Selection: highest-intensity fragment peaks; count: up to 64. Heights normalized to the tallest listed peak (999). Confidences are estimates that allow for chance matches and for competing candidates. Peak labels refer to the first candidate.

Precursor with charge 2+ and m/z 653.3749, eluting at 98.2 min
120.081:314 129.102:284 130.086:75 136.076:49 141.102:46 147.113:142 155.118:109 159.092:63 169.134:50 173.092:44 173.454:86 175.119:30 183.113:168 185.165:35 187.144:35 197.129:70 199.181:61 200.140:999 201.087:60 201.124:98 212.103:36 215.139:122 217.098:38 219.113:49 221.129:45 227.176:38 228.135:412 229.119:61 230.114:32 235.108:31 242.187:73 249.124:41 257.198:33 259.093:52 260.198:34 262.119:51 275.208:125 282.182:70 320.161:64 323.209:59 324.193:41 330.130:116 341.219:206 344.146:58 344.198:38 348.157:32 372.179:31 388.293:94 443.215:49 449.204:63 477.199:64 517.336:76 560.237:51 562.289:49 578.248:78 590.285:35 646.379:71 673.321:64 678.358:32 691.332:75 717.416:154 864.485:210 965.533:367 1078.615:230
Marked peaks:
  147.113 y1
  275.208 y2
  388.293 y3
  517.336 y4
  646.379 y5
  717.416 y6
  864.485 y7
  965.533 y8
  1078.615 y9
  228.135 b2
  341.219 b3
  129.102 y1-18
  130.086 y1-17
  257.198 y2-18
  323.209 b3-18
  324.193 b3-17
  200.140 a2
  173.092 int(AE-28)
  187.144 int(LT-28)
  197.129 int(LT-18)
  199.181 int(LL-28)
  201.087 int(AE)
  215.139 int(LT)
  219.113 int(FA)
  221.129 int(TF-28)
  227.176 int(LL)
  242.187 int(LK)
  249.124 int(TF)
  259.093 int(EE)
  320.161 int(TFA)
  330.130 int(AEE)
  348.157 int(FAE)
  372.179 int(EEL)
  443.215 int(AEEL)
  449.204 int(TFAE)
  477.199 int(FAEE)
  120.081 imm. F
Candidates, best first:
#1 NLLTFAEELKK (confidence 99%)
Modified residues: none
Molecular formula: C60H100N14O18
Precursor mass error: +1.0 ppm
Matched intensity: 76%
Bonds covered: 9 of 10
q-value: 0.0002
Protein match: Alanine racemase domain protein (HMPREF0397_0197, D5RAG2)
Observed mass: 1304.735 Da
Residues whose order the peaks leave open: N1-L2

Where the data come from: The sample was obtained from Fusobacterium nucleatum subsp. nucleatum ATCC 23726. Experimental condition: strain: ATCC 23726; material: cells; genome: NZ_CP028109.1. Protein cleavage by trypsin. The instrument in this experiment was Orbitrap Fusion; ions were fragmented by HCD.